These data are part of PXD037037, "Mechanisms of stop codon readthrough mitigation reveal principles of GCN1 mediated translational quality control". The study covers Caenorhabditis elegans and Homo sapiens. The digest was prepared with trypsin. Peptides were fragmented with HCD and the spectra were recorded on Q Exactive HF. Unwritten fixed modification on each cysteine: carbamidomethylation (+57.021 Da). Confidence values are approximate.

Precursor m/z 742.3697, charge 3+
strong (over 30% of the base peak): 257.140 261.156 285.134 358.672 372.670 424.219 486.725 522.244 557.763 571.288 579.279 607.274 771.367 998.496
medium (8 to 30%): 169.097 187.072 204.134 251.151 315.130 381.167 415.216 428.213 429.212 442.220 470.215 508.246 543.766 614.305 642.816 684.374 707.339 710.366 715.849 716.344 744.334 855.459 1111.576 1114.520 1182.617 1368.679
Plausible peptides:
* HFNAHHLDAALGEQLFYGGK	99%
Formula: C102H145N29O28
Calculated monoisotopic mass: 2224.0814 Da
Precursor mass error: +2.6 ppm
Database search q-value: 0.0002
Organism: Caenorhabditis elegans
Assigned peaks:
- DA internal, 187.072
- y2, 204.134
- HL internal, 251.151
- a2, 257.140
- y3, 261.156
- b2, 285.134
- GEQ internal, 315.130
- b6²⁺, 372.670
- b3-H2O, 381.167
- y4, 424.219
- LGEQ internal, 428.213
- b7²⁺, 429.212
- a4, 442.220
- b4, 470.215
- b8²⁺, 486.725
- b9²⁺, 522.244
- b10²⁺, 557.763
- y5, 571.288
- a5, 579.279
- b5, 607.274
- b11²⁺, 614.305
- b12²⁺, 642.816
- y6, 684.374
- b13²⁺, 707.339
- a6, 716.344
- b6, 744.334
- b14²⁺, 771.367
- y9, 998.496
- y10, 1111.576
- b10, 1114.520
- y11, 1182.617
- y13, 1368.679